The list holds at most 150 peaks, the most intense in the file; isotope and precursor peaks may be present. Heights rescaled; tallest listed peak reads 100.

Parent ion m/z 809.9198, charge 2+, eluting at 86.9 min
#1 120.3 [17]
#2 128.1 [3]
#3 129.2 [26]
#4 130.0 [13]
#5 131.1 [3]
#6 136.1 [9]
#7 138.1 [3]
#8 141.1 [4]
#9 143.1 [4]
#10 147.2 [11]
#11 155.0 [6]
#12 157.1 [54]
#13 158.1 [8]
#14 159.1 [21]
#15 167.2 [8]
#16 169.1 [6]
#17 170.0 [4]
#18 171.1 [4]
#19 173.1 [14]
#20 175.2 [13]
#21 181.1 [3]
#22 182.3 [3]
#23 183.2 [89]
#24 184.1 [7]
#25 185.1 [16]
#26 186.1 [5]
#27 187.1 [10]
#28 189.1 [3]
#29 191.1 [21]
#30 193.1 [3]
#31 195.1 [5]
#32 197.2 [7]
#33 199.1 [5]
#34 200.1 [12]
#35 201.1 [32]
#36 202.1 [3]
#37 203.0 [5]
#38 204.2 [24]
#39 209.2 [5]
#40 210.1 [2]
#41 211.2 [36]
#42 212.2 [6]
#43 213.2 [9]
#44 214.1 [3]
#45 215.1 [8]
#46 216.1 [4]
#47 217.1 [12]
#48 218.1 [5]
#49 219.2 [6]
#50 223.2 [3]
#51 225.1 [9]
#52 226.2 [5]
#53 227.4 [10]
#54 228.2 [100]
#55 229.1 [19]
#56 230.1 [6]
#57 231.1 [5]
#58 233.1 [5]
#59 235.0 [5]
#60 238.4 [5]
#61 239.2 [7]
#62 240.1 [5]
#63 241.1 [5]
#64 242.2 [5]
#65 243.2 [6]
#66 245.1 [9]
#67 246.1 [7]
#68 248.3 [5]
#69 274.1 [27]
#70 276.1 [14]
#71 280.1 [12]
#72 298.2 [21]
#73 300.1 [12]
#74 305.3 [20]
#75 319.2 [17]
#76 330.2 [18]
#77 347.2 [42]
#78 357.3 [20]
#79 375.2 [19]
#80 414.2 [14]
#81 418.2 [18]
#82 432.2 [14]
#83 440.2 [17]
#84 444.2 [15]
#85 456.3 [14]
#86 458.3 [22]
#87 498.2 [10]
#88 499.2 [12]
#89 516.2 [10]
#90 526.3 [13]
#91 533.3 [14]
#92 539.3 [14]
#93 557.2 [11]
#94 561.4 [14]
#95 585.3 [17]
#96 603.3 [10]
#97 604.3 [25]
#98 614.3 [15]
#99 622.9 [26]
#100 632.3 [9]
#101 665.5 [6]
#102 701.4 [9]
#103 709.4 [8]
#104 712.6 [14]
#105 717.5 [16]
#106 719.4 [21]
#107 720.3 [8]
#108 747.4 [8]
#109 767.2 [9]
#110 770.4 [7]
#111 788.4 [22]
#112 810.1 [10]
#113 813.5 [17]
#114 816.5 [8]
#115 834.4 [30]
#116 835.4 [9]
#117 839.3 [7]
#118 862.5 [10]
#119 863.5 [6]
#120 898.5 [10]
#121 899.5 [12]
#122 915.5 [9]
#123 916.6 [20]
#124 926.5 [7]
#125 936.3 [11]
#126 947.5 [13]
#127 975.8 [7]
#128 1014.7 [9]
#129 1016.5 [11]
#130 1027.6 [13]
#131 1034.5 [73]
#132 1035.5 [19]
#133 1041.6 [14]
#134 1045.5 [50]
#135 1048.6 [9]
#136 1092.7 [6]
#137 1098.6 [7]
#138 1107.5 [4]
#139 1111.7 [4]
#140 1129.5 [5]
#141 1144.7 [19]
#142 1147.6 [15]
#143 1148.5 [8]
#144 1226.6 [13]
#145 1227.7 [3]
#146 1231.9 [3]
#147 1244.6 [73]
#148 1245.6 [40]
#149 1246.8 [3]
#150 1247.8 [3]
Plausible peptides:
  VGAFPISIDSAELDGK - 99%
Formula: C72H115N17O25 | Calculated mass: 1617.8250 Da | Precursor error: +0.0 ppm | Intensity explained: 38% | Cleavages seen: 14 of 15 | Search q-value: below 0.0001 | Protein match: Trehalose-6-phosphate synthase (otsA, A0R4M9) | Taxon: Mycolicibacterium smegmatis
What each peak is: 147.2 y1, 204.2 y2, 319.2 y3, 432.2 y4, 561.4 y5, 632.3 y6, 719.4 y7, 834.4 y8, 947.5 y9, 1034.5 y10, 1147.6 y11, 1244.6 y12, 622.9 y12²⁺, 157.1 b2, 228.2 b3, 375.2 b4, 585.3 b6, 187.1 y2-NH3, 701.4 y7-H2O, 1016.5 y10-H2O, 1129.5 y11-H2O, 1226.6 y12-H2O, 357.3 b4-H2O, 200.1 a3, 347.2 a4, 444.2 a5, 129.2 a2 or y1-H2O, 720.3 y7+i, 835.4 y8+i, 1035.5 y10+i, 1148.5 y11+i, 1227.7 y12-H2O+i, 1245.6 y12+i

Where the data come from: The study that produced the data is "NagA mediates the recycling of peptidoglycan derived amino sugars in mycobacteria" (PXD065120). Sample species: Mycolicibacterium smegmatis. Experimental condition: material: whole cells; medium: Middlebrook 7H9; time: mid-exponential phase (OD600 0.8); genotype: nagA deletion mutant. Peptides were generated by digestion with trypsin. Spectra were acquired on Orbitrap Fusion. The fragment scans are low resolution (about ±0.5 m/z).